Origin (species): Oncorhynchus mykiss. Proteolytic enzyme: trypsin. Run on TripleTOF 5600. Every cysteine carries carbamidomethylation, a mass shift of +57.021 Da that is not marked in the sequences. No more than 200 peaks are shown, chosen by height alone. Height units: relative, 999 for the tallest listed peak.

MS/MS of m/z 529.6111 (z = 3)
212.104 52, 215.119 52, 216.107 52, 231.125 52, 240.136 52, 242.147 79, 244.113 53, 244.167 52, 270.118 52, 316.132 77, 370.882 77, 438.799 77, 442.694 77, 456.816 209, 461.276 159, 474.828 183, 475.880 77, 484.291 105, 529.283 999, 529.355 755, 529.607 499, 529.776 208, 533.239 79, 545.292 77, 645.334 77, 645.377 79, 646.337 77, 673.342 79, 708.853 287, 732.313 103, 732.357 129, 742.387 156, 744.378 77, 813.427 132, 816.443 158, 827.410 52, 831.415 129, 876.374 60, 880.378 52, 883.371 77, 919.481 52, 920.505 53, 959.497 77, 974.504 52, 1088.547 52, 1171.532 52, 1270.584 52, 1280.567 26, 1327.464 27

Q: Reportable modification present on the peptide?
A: No.

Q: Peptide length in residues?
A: The peptide has 15 residues.

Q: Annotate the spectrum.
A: 242.147 b3, 461.276 y5, 529.607 p+++, 673.342 y12++, 708.853 y13++, 744.378 y14++, 959.497 y9, 1088.547 y10, 1270.584 b12

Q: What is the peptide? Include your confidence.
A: VAAEKEFDHVSGVAK, probability 99%

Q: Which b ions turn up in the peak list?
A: b3 and b12.

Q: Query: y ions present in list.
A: y5, y9, y10, y12, y13 and y14.